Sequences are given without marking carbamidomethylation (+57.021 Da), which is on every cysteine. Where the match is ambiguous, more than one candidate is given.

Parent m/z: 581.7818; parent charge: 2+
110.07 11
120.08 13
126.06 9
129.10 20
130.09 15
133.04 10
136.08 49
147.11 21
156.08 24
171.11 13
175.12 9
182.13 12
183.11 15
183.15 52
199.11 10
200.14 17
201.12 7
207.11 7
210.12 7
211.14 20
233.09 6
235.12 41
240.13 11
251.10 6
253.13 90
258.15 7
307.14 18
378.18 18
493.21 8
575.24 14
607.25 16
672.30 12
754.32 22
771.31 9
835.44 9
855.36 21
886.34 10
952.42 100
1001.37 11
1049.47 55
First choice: LPPTFNDACK 99%
Mods: only the fixed ones
Molecular formula: C51H79N13O16S
Precursor error: +0.2 ppm
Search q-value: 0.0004
Neutral mass: 1161.549 Da
Interpreted peaks: Imm-F at 120.08, y1-H2O+ at 129.10, y1-NH3+ at 130.09, Imm-C(cam) at 133.04, y1+ at 147.11, int PT-CO at 171.11, a2+ at 183.15, int PT at 199.11, b2+ at 211.14, y2+ at 307.14, y3+ at 378.18, y4+ at 493.21, int PTFND at 575.24, y5+ at 607.25, int PPTFND at 672.30, y6+ at 754.32, y7+ at 855.36, y8+ at 952.42, y9+ at 1049.47

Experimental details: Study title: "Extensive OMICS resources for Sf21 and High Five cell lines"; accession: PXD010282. The study covers Spodoptera frugiperda and Trichoplusia ni. Recorded for this sample: strain: Sf21; material: cells; extract: tryptic peptides, high pH reversed-phase prefractionated; method: MaxQuant Andromeda peak list, HCD FTMS. The peptides come from proteins digested with trypsin. The peak lists were processed by MaxQuant, which moves fragments of known charge to their 1+ m/z.